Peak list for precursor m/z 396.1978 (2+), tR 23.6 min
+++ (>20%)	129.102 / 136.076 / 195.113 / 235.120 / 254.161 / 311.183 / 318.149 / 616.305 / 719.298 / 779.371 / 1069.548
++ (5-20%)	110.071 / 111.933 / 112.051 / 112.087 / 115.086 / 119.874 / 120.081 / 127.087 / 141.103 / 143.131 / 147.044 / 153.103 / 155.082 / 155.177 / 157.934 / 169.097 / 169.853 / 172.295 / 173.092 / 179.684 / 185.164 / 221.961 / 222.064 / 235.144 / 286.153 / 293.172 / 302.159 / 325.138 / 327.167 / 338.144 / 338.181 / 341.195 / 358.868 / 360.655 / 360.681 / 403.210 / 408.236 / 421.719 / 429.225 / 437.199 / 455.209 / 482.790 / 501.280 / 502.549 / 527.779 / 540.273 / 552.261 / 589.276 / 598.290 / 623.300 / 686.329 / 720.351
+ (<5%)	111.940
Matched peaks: 318.149 y3; 141.103 a2; 552.261 y5; 360.681 y7^2; 286.153 b6^2; 110.071 immonium H; 455.209 y4; 169.097 b2; 623.300 y6; 720.351 y7; 437.199 y4-H2O
Sequences that fit: {"APAPHPMA": "90%"}
Theoretical neutral mass: 790.3796 Da
Precursor error: +1.8 ppm
Intensity explained: 13%
Bond coverage: 6 of 7
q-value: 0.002
Source protein: RNA-binding motif, single-stranded-interacting protein 3 (RBMS3, Q6XE24)
Species: Homo sapiens
Precursor neutral mass: 790.381 Da
Stretches of unproven order: M7-A8

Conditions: The specimen is from Homo sapiens. Sample details: material: primary tumor tissue (large intestine); clinical group: mucinous adenocarcinoma; extract: HLA class I peptides (W6/32 immunoprecipitation). These are peptides measured without any protease digest. The experiment used Orbitrap Ascend as its mass spectrometer.